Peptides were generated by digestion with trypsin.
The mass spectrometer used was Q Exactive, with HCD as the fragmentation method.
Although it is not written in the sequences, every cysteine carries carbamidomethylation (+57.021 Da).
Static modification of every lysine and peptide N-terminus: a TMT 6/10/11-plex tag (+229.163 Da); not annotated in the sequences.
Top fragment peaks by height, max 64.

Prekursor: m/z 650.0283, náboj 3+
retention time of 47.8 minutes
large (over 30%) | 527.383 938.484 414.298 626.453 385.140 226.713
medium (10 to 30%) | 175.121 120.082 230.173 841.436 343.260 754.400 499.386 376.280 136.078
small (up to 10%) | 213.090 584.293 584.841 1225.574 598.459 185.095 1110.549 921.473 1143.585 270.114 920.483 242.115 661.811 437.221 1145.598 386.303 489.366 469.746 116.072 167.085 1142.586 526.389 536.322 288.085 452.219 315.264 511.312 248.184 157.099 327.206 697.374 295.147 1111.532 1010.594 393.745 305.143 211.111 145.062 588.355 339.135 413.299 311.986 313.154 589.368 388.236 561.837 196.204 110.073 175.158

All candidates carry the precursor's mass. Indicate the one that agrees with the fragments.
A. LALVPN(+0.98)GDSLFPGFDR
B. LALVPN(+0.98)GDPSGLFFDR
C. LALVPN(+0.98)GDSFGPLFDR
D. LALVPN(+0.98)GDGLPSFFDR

B (LALVPN(+0.98)GDPSGLFFDR). Matching the b and y ions to the spectrum gives 12 for A, 16 for B, 12 for C and 13 for D.

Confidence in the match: 95%
Annotation:
120.08,immonium F
145.06,int. SG
157.10,int. PS-CO
167.09,int. PS-H2O
175.12,y1+
185.10,int. PS
213.09,int. PN(+0.98)
230.17,cleaved tag
242.12,int. PSG
270.11,int. PN(+0.98)G
288.09,int. N(+0.98)GD
295.15,int. FF
315.26,a1+
343.26,b1+
385.14,int. PN(+0.98)GD
386.30,a2+
414.30,b2+
437.22,y3+
469.75,y8++
499.39,a3+
527.38,b3+
584.29,y4+
598.46,a4+
626.45,b4+
661.81,y12++
697.37,y5+
754.40,y6+
841.44,y7+
920.48,y8-H2O+
921.47,y8-NH3+
938.48,y8+
1010.59,b8+
1110.55,y10+
1225.57,y11+